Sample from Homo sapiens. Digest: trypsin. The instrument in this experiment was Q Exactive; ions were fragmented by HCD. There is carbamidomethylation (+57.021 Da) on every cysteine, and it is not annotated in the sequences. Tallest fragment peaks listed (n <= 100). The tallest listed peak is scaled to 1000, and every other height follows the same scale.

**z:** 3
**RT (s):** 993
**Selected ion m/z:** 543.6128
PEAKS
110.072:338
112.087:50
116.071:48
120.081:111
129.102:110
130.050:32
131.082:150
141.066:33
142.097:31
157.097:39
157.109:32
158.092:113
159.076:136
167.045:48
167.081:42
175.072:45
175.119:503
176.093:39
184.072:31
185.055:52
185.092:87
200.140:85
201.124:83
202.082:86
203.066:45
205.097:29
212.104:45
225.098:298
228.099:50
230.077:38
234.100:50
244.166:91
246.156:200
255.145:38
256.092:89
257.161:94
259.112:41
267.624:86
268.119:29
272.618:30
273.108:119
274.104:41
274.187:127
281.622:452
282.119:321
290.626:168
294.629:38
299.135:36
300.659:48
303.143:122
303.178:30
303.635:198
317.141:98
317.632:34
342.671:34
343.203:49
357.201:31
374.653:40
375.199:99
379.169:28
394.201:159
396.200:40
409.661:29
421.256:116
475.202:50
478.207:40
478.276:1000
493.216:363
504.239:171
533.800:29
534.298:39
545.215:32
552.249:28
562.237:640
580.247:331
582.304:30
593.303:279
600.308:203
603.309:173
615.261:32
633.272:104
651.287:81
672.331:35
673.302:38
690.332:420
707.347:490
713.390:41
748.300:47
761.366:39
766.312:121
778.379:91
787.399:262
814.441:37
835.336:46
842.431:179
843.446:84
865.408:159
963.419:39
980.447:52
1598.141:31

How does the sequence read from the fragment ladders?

For the precursor at m/z 543.6128 in charge state 3+, the neutral mass is 1627.817 Da.

The y series is read from the C-terminus and starts from water plus a proton (19.018):
y1 175.119: +156.101 = R
y2 246.156: +71.037 = A
y3 375.199: +129.043 = E
y4 504.239: +129.040 = E
y5 603.309: +99.070 = V
y6 690.332: +87.023 = S
y7 787.399: +97.067 = P
Delta (MH+ - last y): 841.42 = a gap, not read here

b ladder as read from the N-terminus, with a proton (1.007) as the base:
b2 200.140: +199.133 = tentatively A + K, order unknown
b 600.308: +400.168 = a gap, not read here
b 713.390: +113.082 = L/I
b 842.431: +129.041 = E

Reading, N- to C-terminus: (199.133 Da)(400.168 Da)LEPSVEEAR (unresolved stretches are given as masses). Any L could be I.

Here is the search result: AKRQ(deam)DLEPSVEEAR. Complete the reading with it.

199.133 Da is AK, whose residues add up to 199.132.
400.168 Da is RQ(deam)D, whose residues add up to 400.171.
The whole peptide comes to 1627.817 Da, against 1627.817 measured.

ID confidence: fairly high
Fragment matches: 175.119 y1 +R | 246.156 y2 +A | 375.199 y3 +E | 504.239 y4 +E | 603.309 y5 +V | 690.332 y6 +S | 787.399 y7 +P | 394.201 y7^2+ | 200.140 b2 +AK | 600.308 b5 +RQ(deam)D | 300.659 b5^2+ | 713.390 b6 +L | 357.201 b6^2+ | 842.431 b7 +E | 157.109 y1-18 | 158.092 y1-17 | 672.331 y6-18 | 582.304 b5-18 | 814.441 a7 | 112.087 imm(R-17)